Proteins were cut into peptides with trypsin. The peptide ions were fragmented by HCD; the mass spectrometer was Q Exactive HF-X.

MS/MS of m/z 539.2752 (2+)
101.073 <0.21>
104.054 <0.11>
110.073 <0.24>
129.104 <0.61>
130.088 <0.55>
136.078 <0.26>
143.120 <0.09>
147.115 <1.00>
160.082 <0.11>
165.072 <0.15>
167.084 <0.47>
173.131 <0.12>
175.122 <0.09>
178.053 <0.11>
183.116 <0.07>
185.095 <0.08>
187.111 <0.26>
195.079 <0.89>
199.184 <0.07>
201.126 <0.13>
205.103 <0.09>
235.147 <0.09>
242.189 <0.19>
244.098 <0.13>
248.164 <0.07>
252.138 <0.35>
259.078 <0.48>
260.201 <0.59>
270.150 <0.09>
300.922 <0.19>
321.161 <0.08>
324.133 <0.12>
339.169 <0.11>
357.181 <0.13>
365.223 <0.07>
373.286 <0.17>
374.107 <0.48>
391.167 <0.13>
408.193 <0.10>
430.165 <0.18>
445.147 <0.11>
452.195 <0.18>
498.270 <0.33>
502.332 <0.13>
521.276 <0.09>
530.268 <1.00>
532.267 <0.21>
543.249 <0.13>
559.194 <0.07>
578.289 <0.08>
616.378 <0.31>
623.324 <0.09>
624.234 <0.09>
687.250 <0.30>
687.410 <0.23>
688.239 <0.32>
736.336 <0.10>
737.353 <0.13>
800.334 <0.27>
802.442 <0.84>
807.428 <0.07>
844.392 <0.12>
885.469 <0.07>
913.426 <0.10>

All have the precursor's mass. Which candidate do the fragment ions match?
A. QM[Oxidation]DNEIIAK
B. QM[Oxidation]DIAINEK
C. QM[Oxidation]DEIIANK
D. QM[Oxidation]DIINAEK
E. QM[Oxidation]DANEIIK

Candidate E, QM[Oxidation]DANEIIK. Tally of matched b and y ions: 3 for A, 3 for B, 3 for C, 3 for D and 7 for E.

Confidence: firm
Identified fragments: {"y1": 147.12, "parent-H2O²⁺": 530.27, "y7": 802.44, "y1-H2O": 129.10, "y2": 260.20, "y1-NH3": 130.09, "b2-NH3": 259.08, "b3-NH3": 374.11, "b6-NH3": 688.24, "y5": 616.38, "b6-H2O": 687.25, "b7-H2O": 800.33, "y6": 687.41, "a1": 101.07, "y2-H2O": 242.19, "internal DANE": 430.17, "y3": 373.29, "internal NE": 244.10, "y4": 502.33, "internal NEI": 357.18, "M immonium": 104.05, "b4-NH3": 445.15, "internal NEI-H2O": 339.17, "b8-H2O": 913.43, "b5-NH3": 559.19}